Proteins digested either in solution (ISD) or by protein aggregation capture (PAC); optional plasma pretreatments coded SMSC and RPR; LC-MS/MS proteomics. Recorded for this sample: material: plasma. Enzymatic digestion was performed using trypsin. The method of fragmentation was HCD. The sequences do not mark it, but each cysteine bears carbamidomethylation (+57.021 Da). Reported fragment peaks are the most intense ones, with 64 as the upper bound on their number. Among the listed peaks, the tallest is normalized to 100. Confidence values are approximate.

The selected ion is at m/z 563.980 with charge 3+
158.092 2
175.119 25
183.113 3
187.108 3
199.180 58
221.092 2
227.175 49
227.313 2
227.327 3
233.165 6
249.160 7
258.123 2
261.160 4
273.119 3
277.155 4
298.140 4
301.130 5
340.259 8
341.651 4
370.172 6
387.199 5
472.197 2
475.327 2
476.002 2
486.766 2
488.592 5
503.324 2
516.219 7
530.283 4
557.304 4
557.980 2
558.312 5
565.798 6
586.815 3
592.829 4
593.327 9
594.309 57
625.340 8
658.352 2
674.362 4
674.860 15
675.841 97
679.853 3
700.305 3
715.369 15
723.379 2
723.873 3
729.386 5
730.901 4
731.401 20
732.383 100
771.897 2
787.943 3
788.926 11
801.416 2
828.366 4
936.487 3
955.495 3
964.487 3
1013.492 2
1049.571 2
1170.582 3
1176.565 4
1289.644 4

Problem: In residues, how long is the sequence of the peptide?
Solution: 16 residues in total.

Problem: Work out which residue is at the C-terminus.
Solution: Arginine, written R.

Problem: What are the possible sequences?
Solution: LLIYGASSRATGIPDR [99%]

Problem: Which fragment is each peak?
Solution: y1-17 158.092, y1 175.119, a2 199.180, int YG 221.092, b2 227.175, int IY-28 249.160, y2-17 273.119, int IY 277.155, b3 340.259, y3-17 370.172, y3 387.199, a4 475.327, y9^2 486.766, y14^3 488.592, b4 503.324, y10^2 530.283, y5 557.304, prec-18^3 557.980, y11^2 565.798, y12^2 594.309, y6 658.352, y13^2 675.841, y14-18^2 723.379, y14-17^2 723.873, y7 729.386, y14^2 732.383, y15^2 788.926, y9-17 955.495, y12-17 1170.582